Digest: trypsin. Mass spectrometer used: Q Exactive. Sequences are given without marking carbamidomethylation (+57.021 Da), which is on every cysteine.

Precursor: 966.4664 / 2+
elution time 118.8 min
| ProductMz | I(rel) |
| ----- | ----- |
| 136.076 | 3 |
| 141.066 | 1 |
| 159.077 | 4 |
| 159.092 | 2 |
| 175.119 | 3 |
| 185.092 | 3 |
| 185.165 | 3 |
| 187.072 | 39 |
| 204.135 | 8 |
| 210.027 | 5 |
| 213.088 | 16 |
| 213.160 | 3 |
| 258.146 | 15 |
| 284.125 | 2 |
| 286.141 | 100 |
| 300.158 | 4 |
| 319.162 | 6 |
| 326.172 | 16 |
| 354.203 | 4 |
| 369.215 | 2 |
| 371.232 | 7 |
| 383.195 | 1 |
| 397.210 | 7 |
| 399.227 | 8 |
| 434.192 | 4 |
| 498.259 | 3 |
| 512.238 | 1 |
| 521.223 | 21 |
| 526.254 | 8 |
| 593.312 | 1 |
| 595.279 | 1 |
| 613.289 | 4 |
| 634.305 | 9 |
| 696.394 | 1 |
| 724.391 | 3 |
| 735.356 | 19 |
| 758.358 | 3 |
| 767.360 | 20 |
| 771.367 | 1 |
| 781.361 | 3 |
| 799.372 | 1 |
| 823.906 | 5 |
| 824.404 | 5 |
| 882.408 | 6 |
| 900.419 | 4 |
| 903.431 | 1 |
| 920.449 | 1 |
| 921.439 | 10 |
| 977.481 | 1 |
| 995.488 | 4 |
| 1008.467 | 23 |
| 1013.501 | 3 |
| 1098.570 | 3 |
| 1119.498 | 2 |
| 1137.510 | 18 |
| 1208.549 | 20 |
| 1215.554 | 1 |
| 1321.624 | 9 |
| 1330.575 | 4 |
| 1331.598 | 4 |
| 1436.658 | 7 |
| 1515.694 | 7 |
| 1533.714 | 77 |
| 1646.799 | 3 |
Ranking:
  GEVLPDLAESWTISDDGK, confident, 99%
Calculated monoisotopic mass: 1930.9160 Da
Error: +1.2 ppm
Explained intensity: 89%
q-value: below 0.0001
Annotation: 286.141 (b3); 1533.714 (y14); 187.072 (b2); 1008.467 (y9); 521.223 (y5); 767.360 (y14++); 1208.549 (y11); 735.356 (y7); 1137.510 (y10); 326.172 (internal-LPD); 213.088 (internal-PD); 258.146 (a3); 921.439 (y8); 634.305 (y6); 1321.624 (y12); 526.254 (internal-PDLAE); 204.135 (y2); 399.227 (b4); 1515.694 (y14-H2O); 397.210 (internal-PDLA); 1436.658 (y13); 371.232 (a4); 319.162 (y3); 824.404 (y15++ isotope); 823.906 (y15++); 434.192 (y4); 613.289 (internal-PDLAES); 300.158 (internal-DLA); 159.077 (a2); 758.358 (y14-H2O++); 185.165 (internal-VL-CO); 1646.799 (y15); 213.160 (internal-VL); 185.092 (internal-PD-CO); 724.391 (b7); 159.092 (immonium W); 1119.498 (y10-H2O); 696.394 (a7); 903.431 (y8-H2O)